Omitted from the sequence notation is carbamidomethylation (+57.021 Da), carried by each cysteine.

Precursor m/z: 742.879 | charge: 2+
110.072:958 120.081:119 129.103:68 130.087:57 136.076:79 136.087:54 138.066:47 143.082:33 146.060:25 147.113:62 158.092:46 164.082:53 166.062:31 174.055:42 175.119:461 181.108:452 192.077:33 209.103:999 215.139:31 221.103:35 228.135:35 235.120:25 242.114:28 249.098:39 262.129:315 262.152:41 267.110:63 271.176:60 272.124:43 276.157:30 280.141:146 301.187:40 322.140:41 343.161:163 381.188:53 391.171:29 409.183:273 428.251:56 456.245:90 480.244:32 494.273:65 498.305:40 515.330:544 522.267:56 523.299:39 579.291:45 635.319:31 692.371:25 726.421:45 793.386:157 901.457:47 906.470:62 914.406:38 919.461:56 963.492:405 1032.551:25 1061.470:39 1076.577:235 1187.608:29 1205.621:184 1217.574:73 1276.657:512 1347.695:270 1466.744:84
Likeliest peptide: HAAEIGLGTSLMER
P(correct): 99%
PTMs: none | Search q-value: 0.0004
Marked peaks: 110.072 [Imm-H] | 143.082 [int. AA] | 158.092 [y1-NH3] | 175.119 [y1] | 181.108 [a2] | 209.103 [b2] | 228.135 [int. GLG] | 262.129 [b3-H2O] | 272.124 [int. AAE] | 280.141 [b3] | 381.188 [a4] | 391.171 [b4-H2O] | 409.183 [b4] | 494.273 [a5] | 522.267 [b5] | 579.291 [b6] | 635.319 [y5] | 692.371 [b7] | 793.386 [y7] | 906.470 [y8] | 919.461 [b10-H2O] | 963.492 [y9] | 1032.551 [b11-H2O] | 1076.577 [y10] | 1187.608 [y11-H2O] | 1205.621 [y11] | 1276.657 [y12] | 1347.695 [y13]

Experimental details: Organisms in this study: Spodoptera frugiperda and Trichoplusia ni. Experimental condition: strain: Sf21; material: cells; extract: tryptic peptides, high pH reversed-phase prefractionated; method: MaxQuant Andromeda peak list, HCD FTMS. For digestion, trypsin was used. Charge deconvolution was applied to those fragments whose charge was readable.